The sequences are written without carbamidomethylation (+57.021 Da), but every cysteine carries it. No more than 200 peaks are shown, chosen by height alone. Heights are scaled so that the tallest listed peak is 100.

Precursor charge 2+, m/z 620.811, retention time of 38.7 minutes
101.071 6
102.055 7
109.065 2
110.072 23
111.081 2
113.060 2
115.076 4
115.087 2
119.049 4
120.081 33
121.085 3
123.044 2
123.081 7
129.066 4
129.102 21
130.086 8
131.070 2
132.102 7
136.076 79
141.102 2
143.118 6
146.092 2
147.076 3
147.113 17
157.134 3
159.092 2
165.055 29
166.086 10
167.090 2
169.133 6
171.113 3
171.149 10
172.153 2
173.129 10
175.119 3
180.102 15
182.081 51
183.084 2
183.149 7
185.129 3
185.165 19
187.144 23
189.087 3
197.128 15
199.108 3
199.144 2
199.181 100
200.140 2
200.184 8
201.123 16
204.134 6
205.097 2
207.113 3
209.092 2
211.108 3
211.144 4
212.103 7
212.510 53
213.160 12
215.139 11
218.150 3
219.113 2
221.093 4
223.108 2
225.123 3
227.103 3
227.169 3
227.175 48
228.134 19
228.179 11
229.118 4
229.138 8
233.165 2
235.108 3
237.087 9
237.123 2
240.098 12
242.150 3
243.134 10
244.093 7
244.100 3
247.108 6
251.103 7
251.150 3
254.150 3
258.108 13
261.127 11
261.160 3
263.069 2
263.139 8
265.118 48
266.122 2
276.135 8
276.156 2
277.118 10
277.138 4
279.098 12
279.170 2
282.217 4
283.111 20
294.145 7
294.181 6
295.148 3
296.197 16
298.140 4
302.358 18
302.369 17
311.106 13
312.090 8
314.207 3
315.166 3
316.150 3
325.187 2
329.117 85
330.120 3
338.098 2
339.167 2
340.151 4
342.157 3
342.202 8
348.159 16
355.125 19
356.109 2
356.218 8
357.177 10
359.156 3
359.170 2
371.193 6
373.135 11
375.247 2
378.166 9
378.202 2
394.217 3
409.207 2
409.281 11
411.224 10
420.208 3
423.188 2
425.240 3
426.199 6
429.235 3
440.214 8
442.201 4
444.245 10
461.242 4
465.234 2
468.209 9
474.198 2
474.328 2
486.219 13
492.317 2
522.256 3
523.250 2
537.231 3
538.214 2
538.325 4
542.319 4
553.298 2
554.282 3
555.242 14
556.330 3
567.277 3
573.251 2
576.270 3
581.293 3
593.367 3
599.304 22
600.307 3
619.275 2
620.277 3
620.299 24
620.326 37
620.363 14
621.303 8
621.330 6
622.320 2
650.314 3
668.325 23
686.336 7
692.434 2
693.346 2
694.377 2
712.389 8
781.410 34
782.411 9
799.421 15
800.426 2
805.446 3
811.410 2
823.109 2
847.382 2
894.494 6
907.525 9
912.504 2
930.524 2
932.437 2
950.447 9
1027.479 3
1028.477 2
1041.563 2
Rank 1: LIEQDLSIM[Oxidation]Y
Est. probability: 50%
Not ruled out: IIEQDLSIM[Oxidation]Y [50%]
Precursor neutral mass: 1239.607 Da
Fragment matches for the first candidate:
182.081 → y1
329.117 → y2
442.201 → y3
227.175 → b2
356.218 → b3
599.304 → b5
712.389 → b6
799.421 → b7
912.504 → b8
265.118 → y2-CH4SO
311.106 → y2-H2O
378.202 → y3-CH4SO
465.234 → y4-CH4SO
693.346 → y6-CH4SO
950.447 → y8-CH4SO
581.293 → b5-H2O
694.377 → b6-H2O
781.410 → b7-H2O
894.494 → b8-H2O
199.181 → a2
296.197 → int. LSI-H2O
298.140 → int. DLS-H2O
314.207 → int. LSI
316.150 → int. DLS
348.159 → int. SIM[Oxidation]
355.125 → int. EQD-H2O
357.177 → int. QDL
371.193 → int. IEQ
373.135 → int. EQD
429.235 → int. DLSI
461.242 → int. LSIM[Oxidation]
486.219 → int. IEQD
101.071 → immonium Q
102.055 → immonium E
136.076 → immonium Y
183.084 → y1 isotope
200.184 → a2 isotope
228.179 → b2 isotope
266.122 → y2-CH4SO isotope
330.120 → y2 isotope
600.307 → b5 isotope
782.411 → b7-H2O isotope
800.426 → b7 isotope

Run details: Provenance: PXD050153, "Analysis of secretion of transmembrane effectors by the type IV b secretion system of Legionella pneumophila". The sample is from Legionella pneumophila. The proteins were cleaved with trypsin. Spectra from Q Exactive, fragmentation method HCD.